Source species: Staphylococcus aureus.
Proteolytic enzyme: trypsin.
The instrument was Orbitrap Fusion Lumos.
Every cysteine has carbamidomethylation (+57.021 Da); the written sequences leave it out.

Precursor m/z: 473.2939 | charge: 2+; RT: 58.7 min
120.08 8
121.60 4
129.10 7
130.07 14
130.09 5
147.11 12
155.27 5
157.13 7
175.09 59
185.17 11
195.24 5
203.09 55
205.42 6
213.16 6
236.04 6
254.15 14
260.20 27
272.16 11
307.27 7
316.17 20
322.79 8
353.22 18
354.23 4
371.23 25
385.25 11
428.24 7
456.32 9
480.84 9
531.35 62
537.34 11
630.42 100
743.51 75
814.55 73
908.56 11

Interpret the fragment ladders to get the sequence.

The precursor m/z of 473.2939 at charge 2+ translates to a neutral mass of 944.573 Da.

The y series is read from the C-terminus and starts from water plus a proton (19.018):
y1 147.11: +128.09 = K
y2 260.20: +113.09 = L/I
y(n) 531.35: +271.15 = a stretch of undetermined residues
y(n) 630.42: +99.07 = V
y(n) 743.51: +113.09 = L/I
y(n) 814.55: +71.04 = A
Last y ion to MH+: 131.03 = M

The b series is read from the N-terminus and starts from a proton (1.007):
b2 203.09: +202.08 = a mass that would fit A + M, or T + T
b3 316.17: +113.08 = L/I

Putting the steps together: MALV{271.15}LK. This is not a full sequence. Read L as L or I.

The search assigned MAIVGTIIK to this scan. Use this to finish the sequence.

GTI weighs 271.153, for the gap of 271.15.
Whole peptide: calculated 944.573 Da, measured 944.573.

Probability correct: 0.99
Annotation:
630.42  y6
743.51  y7
814.55  y8
531.35  y5
175.09  a2
203.09  b2
260.20  y2
371.23  IVGT internal
316.17  b3
254.15  GTI-H2O internal
147.11  y1
185.17  IV-CO internal
272.16  GTI internal
385.25  GTII internal
456.32  y4-H2O
129.10  y1-H2O
213.16  IV internal
130.09  y1-NH3